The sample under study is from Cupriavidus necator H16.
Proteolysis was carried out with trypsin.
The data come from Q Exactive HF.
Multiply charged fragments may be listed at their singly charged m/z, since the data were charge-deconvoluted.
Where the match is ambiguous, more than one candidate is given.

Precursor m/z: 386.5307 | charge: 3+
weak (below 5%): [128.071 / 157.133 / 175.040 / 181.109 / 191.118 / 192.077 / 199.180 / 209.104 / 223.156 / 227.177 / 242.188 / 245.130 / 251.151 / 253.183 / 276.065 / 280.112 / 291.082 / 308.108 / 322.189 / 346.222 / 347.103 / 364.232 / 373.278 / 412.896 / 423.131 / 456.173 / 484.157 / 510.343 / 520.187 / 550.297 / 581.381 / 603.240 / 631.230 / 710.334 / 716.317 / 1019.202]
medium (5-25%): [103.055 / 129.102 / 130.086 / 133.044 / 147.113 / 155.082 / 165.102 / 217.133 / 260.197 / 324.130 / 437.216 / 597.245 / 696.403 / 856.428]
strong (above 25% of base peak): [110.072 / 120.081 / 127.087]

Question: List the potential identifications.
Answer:
* GPFC(+57.02)DAHLLK, 0.99

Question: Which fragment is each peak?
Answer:
110.072,H immonium
120.081,F immonium
127.087,a2
129.102,y1-H2O
130.086,y1-NH3
133.044,C(cam) immonium
147.113,y1
155.082,b2
181.109,int(AH-CO)
199.180,int(LL-CO)
209.104,int(AH)
217.133,int(PF-CO)
223.156,int(HL-CO)
227.177,int(LL)
242.188,y2-H2O
245.130,int(PF)
251.151,int(HL)
260.197,y2
276.065,int(C(+57.02)D)
280.112,int(FC(+57.02)-CO)
308.108,int(FC(+57.02))
322.189,int(AHL)
324.130,int(DAH)
347.103,int(C(+57.02)DA)
364.232,int(HLL)
373.278,y3
423.131,int(FC(+57.02)D)
437.216,int(DAHL)
484.157,int(C(+57.02)DAH)
510.343,y4
520.187,int(PFC(+57.02)D)
581.381,y5
696.403,y6
856.428,y7